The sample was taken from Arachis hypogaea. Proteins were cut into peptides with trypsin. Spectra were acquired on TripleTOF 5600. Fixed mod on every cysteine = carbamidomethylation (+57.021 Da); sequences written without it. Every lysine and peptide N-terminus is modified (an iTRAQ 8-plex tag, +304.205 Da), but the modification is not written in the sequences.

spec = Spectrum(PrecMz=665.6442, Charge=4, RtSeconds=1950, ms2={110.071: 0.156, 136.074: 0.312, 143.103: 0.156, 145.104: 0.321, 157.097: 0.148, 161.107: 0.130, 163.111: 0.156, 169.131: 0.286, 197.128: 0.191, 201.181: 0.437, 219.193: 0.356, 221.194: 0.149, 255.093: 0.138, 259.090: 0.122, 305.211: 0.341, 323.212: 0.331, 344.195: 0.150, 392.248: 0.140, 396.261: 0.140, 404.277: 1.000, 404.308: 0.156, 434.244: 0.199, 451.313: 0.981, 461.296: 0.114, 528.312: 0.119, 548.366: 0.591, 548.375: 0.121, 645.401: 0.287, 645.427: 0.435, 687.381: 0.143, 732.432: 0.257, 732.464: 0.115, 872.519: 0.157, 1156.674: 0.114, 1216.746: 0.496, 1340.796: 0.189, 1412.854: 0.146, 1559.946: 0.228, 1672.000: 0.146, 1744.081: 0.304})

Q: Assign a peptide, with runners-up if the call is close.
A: VPDAPKPVFLAIASPPK (99%)

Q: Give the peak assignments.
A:
- int. PV-CO, 169.131
- int. PV, 197.128
- whole tag, 305.211
- y3^2, 323.212
- int. PVF, 344.195
- b1, 404.277
- y1, 451.313
- int. PVFLA, 528.312
- y2, 548.375
- y3, 645.427
- b4, 687.381
- y4, 732.464
- b11^2, 872.519
- b6, 1216.746
- b8, 1412.854
- b9, 1559.946
- b11, 1744.081

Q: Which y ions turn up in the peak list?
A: y1, y2, y3 and y4.